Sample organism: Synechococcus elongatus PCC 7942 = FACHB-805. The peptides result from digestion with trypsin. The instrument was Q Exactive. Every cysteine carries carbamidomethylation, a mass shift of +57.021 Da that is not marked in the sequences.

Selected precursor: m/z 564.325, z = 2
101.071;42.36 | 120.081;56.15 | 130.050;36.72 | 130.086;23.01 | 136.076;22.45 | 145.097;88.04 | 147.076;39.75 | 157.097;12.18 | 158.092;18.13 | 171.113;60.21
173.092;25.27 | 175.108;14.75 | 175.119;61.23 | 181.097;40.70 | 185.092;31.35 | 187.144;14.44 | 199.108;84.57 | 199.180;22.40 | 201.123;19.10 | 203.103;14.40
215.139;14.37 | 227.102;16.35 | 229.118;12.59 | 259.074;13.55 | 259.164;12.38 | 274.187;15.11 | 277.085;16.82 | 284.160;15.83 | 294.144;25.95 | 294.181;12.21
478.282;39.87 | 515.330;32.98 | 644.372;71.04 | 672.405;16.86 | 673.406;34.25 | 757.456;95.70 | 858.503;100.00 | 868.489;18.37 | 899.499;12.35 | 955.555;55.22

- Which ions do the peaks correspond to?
  y1 +R 175.12, y2 +V 274.19, y4 +QL 515.33, y5 +E 644.37, y6 +I 757.46, y7 +T 858.50, y8 +P 955.56, y8^2 478.28, b2 +TA 173.09, y1-NH3 158.09, a2 145.10, int(PT-CO) 171.11, int(PT-H2O) 181.10, int(TI-CO) 187.14, int(PT) 199.11, int(TI) 215.14, immonium Q 101.07

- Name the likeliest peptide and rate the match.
  TAPTIEQLVR (99%)